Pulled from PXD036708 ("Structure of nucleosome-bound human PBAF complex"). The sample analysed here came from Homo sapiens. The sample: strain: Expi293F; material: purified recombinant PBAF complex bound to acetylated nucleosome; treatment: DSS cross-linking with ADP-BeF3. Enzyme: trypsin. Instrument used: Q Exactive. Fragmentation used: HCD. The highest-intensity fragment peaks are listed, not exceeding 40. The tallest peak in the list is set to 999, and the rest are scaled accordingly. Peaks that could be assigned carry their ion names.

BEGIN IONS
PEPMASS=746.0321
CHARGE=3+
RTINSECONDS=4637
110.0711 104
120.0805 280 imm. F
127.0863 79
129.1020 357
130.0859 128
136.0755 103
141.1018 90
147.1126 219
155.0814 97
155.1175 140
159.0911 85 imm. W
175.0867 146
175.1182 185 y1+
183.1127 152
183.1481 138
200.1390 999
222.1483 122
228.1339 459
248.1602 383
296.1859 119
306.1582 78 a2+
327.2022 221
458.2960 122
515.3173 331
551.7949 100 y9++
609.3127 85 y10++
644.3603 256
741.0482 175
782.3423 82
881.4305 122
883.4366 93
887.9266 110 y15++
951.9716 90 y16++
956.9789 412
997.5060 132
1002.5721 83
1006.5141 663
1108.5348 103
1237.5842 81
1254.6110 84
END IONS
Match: FWKDIVDDN[Deamidated]EVRDLISDR
Match probability: 85%
Molecular formula: C98H150N26O34 | Precursor error: -2.8 ppm | Matched intensity: 13% | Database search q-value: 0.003 | Source protein: AT-rich interactive domain-containing protein 2 (ARID2, Q68CP9) | Protein positions: 236-253 | Organism: Homo sapiens | Stretches of unproven order: F1-W2, D4-D8, E10-D17